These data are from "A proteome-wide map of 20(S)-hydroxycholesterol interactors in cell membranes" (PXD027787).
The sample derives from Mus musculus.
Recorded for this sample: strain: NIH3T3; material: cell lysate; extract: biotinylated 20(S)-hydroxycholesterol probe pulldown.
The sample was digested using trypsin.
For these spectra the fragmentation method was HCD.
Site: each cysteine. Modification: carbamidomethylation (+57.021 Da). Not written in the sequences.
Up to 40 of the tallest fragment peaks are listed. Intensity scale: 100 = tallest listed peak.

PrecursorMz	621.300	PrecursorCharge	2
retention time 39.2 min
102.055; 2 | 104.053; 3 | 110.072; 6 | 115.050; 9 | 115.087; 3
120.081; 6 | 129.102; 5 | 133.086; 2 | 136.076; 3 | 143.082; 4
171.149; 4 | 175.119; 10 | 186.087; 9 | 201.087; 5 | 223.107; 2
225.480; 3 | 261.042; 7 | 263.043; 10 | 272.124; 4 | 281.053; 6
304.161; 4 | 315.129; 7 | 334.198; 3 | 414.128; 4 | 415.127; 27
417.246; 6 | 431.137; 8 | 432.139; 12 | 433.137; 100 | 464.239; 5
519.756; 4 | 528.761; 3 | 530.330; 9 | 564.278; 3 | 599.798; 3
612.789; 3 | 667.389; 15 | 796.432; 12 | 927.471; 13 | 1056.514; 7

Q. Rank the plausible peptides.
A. [Carbamyl]-AAEMEHLLER
Posterior probability: 85%

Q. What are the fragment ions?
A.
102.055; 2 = Imm-E | 104.053; 3 = Imm-M | 110.072; 6 = Imm-H | 115.050; 9 = b1 | 115.087; 3 = ?
120.081; 6 = ? | 129.102; 5 = ? | 133.086; 2 = ? | 136.076; 3 = ? | 143.082; 4 = ?
171.149; 4 = ? | 175.119; 10 = y1 | 186.087; 9 = b2 | 201.087; 5 = ? | 223.107; 2 = ?
225.480; 3 = ? | 261.042; 7 = ? | 263.043; 10 = ? | 272.124; 4 = ? | 281.053; 6 = ?
304.161; 4 = y2 | 315.129; 7 = b3 | 334.198; 3 = y5²⁺ | 414.128; 4 = ? | 415.127; 27 = ?
417.246; 6 = y3 | 431.137; 8 = ? | 432.139; 12 = ? | 433.137; 100 = ? | 464.239; 5 = y7²⁺
519.756; 4 = y8-H2O²⁺ | 528.761; 3 = y8²⁺ | 530.330; 9 = y4 | 564.278; 3 = y9²⁺ | 599.798; 3 = ?
612.789; 3 = precursor-NH3²⁺ | 667.389; 15 = y5 | 796.432; 12 = y6 | 927.471; 13 = y7 | 1056.514; 7 = y8

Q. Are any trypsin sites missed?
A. Count: 0.

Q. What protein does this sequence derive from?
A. E3 ubiquitin-protein ligase synoviolin (Syvn1, Q9DBY1), residues 71 to 80.

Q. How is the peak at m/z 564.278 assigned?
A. Assignment for m/z 564.278: y9²⁺, i.e. the last 9 residues (AEMEHLLER), charge 2+.

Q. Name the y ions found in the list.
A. y1, y2, y3, y4, y5, y6, y7, y8 and y9.